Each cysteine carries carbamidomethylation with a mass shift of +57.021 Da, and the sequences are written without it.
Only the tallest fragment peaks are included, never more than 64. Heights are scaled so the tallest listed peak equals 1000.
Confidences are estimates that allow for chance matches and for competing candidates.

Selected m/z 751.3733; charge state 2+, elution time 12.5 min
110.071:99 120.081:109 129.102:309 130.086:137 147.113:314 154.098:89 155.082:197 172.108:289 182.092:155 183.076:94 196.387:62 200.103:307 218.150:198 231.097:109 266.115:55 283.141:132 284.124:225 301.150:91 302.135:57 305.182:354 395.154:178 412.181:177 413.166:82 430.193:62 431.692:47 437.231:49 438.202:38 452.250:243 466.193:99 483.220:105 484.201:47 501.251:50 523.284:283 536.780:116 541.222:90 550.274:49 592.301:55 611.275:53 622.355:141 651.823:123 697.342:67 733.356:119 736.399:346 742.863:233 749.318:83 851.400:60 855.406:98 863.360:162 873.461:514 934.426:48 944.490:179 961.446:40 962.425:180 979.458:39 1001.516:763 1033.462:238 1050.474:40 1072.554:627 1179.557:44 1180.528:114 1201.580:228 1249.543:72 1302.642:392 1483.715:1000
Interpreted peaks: [(1001.52, "y10"), (1072.55, "y11"), (873.46, "y8"), (1302.64, "y13"), (305.18, "y3"), (736.40, "y7"), (147.11, "y1"), (129.10, "y1-H2O"), (200.10, "b2"), (172.11, "a2"), (523.28, "y5"), (452.25, "y4"), (1033.46, "b11-NH3"), (742.86, "parent-NH3++"), (284.12, "b3-NH3"), (218.15, "y2"), (962.43, "b10-NH3"), (944.49, "y9"), (412.18, "b4-H2O"), (863.36, "b9-NH3"), (182.09, "b2-H2O"), (622.36, "y6"), (130.09, "y1-NH3"), (283.14, "b3-H2O"), (651.82, "y13++"), (536.78, "y11++"), (1180.53, "b12-NH3"), (120.08, "Imm-F"), (231.10, "internal-TE"), (483.22, "b5-H2O"), (110.07, "Imm-H"), (183.08, "b2-NH3"), (301.15, "b3"), (541.22, "b6-NH3"), (749.32, "b8-NH3"), (413.17, "b4-NH3"), (430.19, "b4"), (302.14, "internal-ATE"), (592.30, "y12-H2O++"), (611.28, "b7-H2O"), (437.23, "y8++"), (484.20, "b5-NH3"), (431.69, "b9-H2O++"), (1179.56, "b12-H2O"), (961.45, "b10-H2O"), (979.46, "b10")]
Candidate: QATEAGAHNVAFSAK (99%)
Chemical formula: C64H100N20O22; Bond coverage: 13 of 14; Protein's organism: Sordaria macrospora; Observed mass: 1500.732 Da; Order not shown by the fragments: Q1-A2

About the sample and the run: Sample organism: Sordaria macrospora. Sample conditions: strain: R19027 (wild type); genotype: wild type; genome: PRJNA391581; material: mycelium; time: 7 days; medium: BMM liquid medium; method: trypsin digestion, pH 8. The digestion used trypsin.